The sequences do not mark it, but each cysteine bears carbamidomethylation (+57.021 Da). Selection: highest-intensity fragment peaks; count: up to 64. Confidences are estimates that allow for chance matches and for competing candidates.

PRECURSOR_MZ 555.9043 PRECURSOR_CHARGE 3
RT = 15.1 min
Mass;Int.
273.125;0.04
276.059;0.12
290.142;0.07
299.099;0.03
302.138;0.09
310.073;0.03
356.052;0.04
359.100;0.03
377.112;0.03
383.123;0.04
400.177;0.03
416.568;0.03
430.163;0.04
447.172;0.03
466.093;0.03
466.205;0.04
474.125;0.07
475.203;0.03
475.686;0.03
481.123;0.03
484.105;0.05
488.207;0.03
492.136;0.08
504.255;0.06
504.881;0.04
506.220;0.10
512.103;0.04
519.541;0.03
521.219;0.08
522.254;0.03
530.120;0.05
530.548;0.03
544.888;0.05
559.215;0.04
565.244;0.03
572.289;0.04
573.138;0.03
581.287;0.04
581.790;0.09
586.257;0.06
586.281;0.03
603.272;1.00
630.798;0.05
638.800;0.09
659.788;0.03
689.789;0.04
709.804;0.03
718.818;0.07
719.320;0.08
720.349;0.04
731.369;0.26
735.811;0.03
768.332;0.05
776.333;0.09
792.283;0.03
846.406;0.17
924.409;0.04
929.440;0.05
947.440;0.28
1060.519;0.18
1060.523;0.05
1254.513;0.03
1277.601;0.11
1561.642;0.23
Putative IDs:
1. NDCDTLTDKPTDDR (very high)
Elemental formula: C64H104N20O30S
Precursor error: -2.2 ppm
Measured neutral mass: 1664.691 Da
Peak assignments: 273.125 y2-17 | 290.142 y2 | 302.138 y5^2 | 359.100 int CDT-18 | 377.112 int CDT | 488.207 y4-18 | 492.136 int DCDT | 506.220 y4 | 522.254 y9-17^2 | 572.289 y10-18^2 | 581.287 y10^2 | 603.272 y5 | 638.800 y11^2 | 709.804 y12-18^2 | 718.818 y12^2 | 719.320 y12^2 iso1 | 731.369 y6 | 776.333 y13^2 | 846.406 y7 | 929.440 y8-18 | 947.440 y8 | 1060.523 y9

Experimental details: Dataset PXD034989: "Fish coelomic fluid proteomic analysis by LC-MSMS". Proteolysis was carried out with trypsin. The mass spectrometer was timsTOF Pro.